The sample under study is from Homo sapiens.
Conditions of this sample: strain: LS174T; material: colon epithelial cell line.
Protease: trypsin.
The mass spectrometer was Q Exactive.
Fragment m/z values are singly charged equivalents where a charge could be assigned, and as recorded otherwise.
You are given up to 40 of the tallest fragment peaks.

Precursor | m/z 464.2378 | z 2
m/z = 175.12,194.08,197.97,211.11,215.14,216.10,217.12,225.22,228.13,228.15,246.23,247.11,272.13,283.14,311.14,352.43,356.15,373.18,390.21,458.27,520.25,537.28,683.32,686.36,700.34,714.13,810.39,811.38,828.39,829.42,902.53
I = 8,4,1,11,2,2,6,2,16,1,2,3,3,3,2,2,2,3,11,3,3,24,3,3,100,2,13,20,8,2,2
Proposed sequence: VQYFTNR, probability 0.99
Modifications: none
Elemental formula: C42H62N12O12
Calculated monoisotopic mass: 926.4610 Da
Share of listed intensity explained: 85%
Bond coverage: 5 of 6
Protein's organism: Homo sapiens
Observed mass: 926.461 Da
Stretches of unproven order: T5-N6
Annotated peaks:
| m/z | ion |
|---|---|
| 175.12 | y1 |
| 211.11 | b2-NH3 |
| 216.10 | internal-TN |
| 228.13 | b2 |
| 272.13 | y2-NH3 |
| 283.14 | internal-YF-CO |
| 311.14 | internal-YF |
| 390.21 | y3 |
| 520.25 | b4-H2O |
| 537.28 | y4 |
| 683.32 | y5-NH3 |
| 700.34 | y5 |
| 810.39 | y6-H2O |
| 811.38 | y6-NH3 |
| 828.39 | y6 |